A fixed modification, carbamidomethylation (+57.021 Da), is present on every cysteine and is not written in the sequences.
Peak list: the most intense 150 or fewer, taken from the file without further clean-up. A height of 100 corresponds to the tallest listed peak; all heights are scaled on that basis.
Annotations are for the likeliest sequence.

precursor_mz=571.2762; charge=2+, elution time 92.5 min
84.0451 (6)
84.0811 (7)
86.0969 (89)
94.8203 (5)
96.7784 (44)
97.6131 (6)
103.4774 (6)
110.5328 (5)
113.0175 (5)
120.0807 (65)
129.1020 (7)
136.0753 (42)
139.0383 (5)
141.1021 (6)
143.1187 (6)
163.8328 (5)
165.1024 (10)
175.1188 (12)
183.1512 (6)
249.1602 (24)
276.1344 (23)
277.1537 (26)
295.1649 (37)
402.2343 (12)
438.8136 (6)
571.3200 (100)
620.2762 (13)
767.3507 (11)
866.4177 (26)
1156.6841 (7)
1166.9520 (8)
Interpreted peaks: {"175.1188": "y1 +R", "620.2762": "y6", "767.3507": "y7 +F", "866.4177": "y8 +V", "276.1344": "b2 +FQ", "84.0451": "Imm-Q-NH3", "120.0807": "Imm-F"}
Best match: FQVFGADAMR
Estimated confidence: 90%
Molecular formula: C51H76N14O14S; Explained intensity: 25%; Cleavages seen: 4 of 9; Protein: 3-oxoacyl-[acyl-carrier-protein] synthase 1 (fabB, P0A953); Species: Escherichia coli; Order taken from the database: F1-Q2, G5-M9

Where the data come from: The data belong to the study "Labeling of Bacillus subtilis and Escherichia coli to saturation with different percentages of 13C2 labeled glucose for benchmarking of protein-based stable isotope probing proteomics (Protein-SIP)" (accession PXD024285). The study covers Escherichia coli and Bacillus subtilis subsp. subtilis 6051-HGW. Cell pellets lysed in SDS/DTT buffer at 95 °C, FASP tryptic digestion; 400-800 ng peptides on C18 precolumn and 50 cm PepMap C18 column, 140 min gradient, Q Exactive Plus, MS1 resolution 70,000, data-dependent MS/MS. Conditions of this sample: strain: K12; material: cells; medium: M9 minimal medium with glucose; treatment: glucose-2-13C labeling; dose: 0% 13C2 glucose (natural abundance). For digestion, trypsin was used. The instrument in this experiment was Q Exactive Plus; ions were fragmented by HCD.